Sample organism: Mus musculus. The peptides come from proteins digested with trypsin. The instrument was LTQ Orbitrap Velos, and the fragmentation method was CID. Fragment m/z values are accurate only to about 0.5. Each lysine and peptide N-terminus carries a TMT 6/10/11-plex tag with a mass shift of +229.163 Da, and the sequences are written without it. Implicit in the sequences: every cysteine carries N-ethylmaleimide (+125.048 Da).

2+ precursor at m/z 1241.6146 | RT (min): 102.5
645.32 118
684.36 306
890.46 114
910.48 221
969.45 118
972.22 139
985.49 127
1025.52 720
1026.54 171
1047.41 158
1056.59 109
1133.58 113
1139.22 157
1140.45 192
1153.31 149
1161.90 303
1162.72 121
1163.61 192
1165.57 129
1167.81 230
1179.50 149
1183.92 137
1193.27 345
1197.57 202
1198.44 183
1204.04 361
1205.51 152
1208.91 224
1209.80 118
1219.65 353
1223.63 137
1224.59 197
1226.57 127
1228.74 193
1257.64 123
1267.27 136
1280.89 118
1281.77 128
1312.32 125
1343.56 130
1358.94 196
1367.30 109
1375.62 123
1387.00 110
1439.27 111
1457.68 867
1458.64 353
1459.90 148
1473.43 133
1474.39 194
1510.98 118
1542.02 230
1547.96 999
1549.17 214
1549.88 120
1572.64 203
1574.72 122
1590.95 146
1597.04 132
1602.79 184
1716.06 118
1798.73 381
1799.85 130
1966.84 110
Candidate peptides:
  EGGPNPEN(+0.98)NSSLANILELCR (probable, 90%)
Mods: deamidation on N8 | Intensity explained: 31% | Bonds covered: 9 of 19 | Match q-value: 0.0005 | Protein's organism: Mus musculus | Observed mass: 2481.215 Da
Labelled peaks:
645.32 118 y4
684.36 306 b5
890.46 114 ?
910.48 221 b7
969.45 118 ?
972.22 139 ?
985.49 127 y7
1025.52 720 b8
1026.54 171 b8 isotope
1047.41 158 ?
1056.59 109 y8
1133.58 113 ?
1139.22 157 ?
1140.45 192 ?
1153.31 149 ?
1161.90 303 ?
1162.72 121 ?
1163.61 192 ?
1165.57 129 ?
1167.81 230 ?
1179.50 149 ?
1183.92 137 ?
1193.27 345 ?
1197.57 202 ?
1198.44 183 ?
1204.04 361 ?
1205.51 152 ?
1208.91 224 ?
1209.80 118 ?
1219.65 353 ?
1223.63 137 ?
1224.59 197 ?
1226.57 127 b10
1228.74 193 ?
1257.64 123 ?
1267.27 136 ?
1280.89 118 ?
1281.77 128 ?
1312.32 125 ?
1343.56 130 y11
1358.94 196 ?
1367.30 109 ?
1375.62 123 ?
1387.00 110 ?
1439.27 111 ?
1457.68 867 y12
1458.64 353 y12 isotope
1459.90 148 ?
1473.43 133 ?
1474.39 194 ?
1510.98 118 ?
1542.02 230 ?
1547.96 999 ?
1549.17 214 ?
1549.88 120 ?
1572.64 203 y13
1574.72 122 ?
1590.95 146 ?
1597.04 132 ?
1602.79 184 ?
1716.06 118 ?
1798.73 381 y15
1799.85 130 y15 isotope
1966.84 110 b17